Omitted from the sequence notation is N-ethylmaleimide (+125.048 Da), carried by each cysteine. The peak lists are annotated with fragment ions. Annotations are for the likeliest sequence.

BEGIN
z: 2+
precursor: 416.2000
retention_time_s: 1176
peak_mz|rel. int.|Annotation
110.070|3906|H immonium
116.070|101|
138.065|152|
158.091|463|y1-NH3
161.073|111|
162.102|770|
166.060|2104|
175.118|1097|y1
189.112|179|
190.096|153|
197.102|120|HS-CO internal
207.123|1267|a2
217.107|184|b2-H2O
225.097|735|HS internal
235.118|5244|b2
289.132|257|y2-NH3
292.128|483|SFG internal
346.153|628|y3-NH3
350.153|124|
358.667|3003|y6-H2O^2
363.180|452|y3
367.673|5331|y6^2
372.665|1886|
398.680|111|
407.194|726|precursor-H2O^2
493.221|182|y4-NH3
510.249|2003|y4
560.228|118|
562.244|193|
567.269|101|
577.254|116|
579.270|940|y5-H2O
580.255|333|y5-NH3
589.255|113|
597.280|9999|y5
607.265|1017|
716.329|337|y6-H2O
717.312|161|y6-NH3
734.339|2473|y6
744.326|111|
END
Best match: PHSFGMR
Chance of being right: 99%
Elemental formula: C36H54N12O9S
Precursor error: -0.4 ppm
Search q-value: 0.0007
Residues the ladder does not order: G5-M6

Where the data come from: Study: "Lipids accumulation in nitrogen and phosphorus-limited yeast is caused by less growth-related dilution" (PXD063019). Species in the dataset: Yarrowia lipolytica and Rhodotorula toruloides. Conditions of this sample: strain: IFO0880; material: cells; method: label-free data-dependent acquisition, Orbitrap Fusion Lumos. Peptides were generated by digestion with trypsin. Note that fragmentation was by HCD.